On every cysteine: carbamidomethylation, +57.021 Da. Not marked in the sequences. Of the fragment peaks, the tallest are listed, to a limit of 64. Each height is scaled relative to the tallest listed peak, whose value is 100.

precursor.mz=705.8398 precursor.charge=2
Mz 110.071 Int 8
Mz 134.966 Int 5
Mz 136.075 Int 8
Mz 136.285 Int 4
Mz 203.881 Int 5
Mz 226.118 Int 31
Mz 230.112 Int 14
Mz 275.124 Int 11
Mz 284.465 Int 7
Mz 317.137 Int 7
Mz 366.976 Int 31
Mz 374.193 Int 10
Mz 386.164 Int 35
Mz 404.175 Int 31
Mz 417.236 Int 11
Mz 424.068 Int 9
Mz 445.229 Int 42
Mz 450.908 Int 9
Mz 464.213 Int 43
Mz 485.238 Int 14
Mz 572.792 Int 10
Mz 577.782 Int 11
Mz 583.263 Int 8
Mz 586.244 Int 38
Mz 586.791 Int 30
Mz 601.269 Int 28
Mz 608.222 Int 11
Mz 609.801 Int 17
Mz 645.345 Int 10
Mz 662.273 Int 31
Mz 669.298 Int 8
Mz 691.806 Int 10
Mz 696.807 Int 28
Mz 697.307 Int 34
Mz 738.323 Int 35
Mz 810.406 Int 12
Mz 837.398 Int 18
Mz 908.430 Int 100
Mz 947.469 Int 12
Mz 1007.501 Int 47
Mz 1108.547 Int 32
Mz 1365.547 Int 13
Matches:
#1 SSQTVAVHHPQYG [0.99]
Formula: C61H91N19O20
Mass error: -2.6 ppm
Intensity explained: 67%
Cleavages seen: 8 of 12
Organism: Homo sapiens
Observed mass: 1409.665 Da
Order taken from the database: S1-Q3, P10-Q11, Y12-G13
Marked peaks: 464.213 y4, 601.269 y5, 738.323 y6, 837.398 y7, 908.430 y8, 1007.501 y9, 1108.547 y10, 404.175 b4, 810.406 b8, 947.469 b9, 586.791 b11^2+, 609.801 y11-H2O^2+, 386.164 b4-H2O, 485.238 b5-H2O, 577.782 b11-H2O^2+, 226.118 int PQ, 230.112 int QT, 275.124 int HH, 374.193 int VHH, 445.229 int AVHH, 110.071 Imm-H, 136.075 Imm-Y

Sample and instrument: The analysed material came from Homo sapiens. For these spectra the fragmentation method was HCD.